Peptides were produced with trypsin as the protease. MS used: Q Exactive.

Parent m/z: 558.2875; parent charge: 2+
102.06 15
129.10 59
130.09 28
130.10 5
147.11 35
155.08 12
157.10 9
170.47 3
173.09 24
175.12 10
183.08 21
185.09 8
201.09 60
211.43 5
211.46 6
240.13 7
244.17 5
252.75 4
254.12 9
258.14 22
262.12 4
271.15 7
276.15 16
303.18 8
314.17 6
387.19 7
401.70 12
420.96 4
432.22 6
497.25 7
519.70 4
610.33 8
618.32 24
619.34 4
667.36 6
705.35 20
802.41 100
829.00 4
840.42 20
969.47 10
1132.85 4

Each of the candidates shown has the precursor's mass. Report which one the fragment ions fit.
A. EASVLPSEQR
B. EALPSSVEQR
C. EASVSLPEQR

Candidate B. Match counts for b and y ions: 5 for A, 9 for B and 5 for C.

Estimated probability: 99%
Peak identities:
175.12: y1
303.18: y2
432.22: y3
618.32: y5
705.35: y6
802.41: y7
401.70: y7++
201.09: b2
314.17: b3
183.08: b2-H2O
102.06: a1
173.09: a2
157.10: internal PS-CO
185.09: internal PS